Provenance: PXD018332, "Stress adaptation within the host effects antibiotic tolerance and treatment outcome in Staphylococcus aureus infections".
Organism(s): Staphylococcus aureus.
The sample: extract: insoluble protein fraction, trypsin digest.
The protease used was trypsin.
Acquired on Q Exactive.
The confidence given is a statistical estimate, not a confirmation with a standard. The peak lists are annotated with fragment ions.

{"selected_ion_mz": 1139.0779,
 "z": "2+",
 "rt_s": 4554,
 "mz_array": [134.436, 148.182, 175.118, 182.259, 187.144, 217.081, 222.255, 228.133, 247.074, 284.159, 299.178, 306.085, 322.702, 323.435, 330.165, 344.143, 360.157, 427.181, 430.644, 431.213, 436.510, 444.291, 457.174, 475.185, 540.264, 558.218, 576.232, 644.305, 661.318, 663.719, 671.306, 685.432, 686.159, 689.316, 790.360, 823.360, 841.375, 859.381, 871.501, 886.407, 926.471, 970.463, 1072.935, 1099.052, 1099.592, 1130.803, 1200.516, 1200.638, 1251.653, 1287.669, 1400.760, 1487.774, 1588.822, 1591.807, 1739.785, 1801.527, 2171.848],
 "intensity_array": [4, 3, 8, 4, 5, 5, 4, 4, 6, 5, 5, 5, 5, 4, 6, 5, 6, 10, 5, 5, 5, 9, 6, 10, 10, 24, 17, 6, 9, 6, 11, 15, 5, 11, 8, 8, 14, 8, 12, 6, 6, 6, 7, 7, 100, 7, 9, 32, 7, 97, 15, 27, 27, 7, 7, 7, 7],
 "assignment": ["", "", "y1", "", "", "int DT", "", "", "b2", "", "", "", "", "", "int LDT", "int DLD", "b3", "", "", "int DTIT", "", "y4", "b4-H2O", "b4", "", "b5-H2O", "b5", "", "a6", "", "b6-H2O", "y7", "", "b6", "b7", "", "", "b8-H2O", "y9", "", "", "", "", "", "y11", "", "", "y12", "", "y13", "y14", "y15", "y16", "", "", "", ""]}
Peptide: MDLDTITSISTPMGEGAIGIVR
Est. probability: 0.99
PTMs: none | Precursor mass error: +0.9 ppm | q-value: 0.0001 | Species: Staphylococcus aureus | Order not fixed by the main ion series: M1-D2, P12-M13, G14-E15, G16-I18, G19-V21